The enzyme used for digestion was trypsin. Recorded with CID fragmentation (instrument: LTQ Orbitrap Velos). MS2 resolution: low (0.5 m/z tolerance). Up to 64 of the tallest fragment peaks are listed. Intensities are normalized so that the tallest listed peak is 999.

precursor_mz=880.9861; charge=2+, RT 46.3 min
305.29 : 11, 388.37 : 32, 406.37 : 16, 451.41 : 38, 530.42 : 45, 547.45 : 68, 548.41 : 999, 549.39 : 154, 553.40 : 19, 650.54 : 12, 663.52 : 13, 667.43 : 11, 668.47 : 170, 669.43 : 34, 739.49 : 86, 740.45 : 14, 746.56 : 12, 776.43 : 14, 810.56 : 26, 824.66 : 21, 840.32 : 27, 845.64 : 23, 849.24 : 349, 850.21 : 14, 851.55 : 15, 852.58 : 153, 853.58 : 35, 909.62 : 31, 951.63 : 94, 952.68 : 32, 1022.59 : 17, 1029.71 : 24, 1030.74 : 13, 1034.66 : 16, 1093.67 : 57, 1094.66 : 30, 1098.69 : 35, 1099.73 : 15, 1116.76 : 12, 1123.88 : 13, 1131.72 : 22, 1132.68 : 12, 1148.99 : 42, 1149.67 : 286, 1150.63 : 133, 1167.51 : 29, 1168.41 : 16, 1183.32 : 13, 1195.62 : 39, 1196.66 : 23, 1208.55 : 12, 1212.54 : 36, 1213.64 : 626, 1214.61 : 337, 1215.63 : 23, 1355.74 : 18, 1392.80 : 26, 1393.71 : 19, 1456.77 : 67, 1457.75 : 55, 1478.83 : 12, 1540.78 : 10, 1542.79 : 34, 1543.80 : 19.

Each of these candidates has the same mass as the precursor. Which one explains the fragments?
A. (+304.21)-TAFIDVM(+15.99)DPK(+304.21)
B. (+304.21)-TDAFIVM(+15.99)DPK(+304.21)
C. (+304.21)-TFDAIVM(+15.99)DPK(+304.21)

C
How many b and y ions does each candidate match? 11 for A, 13 for B and 18 for C.

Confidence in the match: almost certain, 99%
Fragment annotation:
- b(1), 406.37
- y(1), 451.41
- y(2)-H2O, 530.42
- y(7)^2, 547.45
- y(2), 548.41
- y(2) M+1, 549.39
- y(3), 663.52
- b(3), 668.47
- b(3) M+1, 669.43
- b(4), 739.49
- b(4) M+1, 740.45
- y(4), 810.56
- a(5), 824.66
- b(5), 852.58
- b(5) M+1, 853.58
- y(5), 909.62
- b(6), 951.63
- b(6) M+1, 952.68
- y(7), 1093.67
- y(7) M+1, 1094.66
- b(7), 1098.69
- b(7) M+1, 1099.73
- b(8)-H2O, 1195.62
- b(8), 1213.64
- b(8) M+1, 1214.61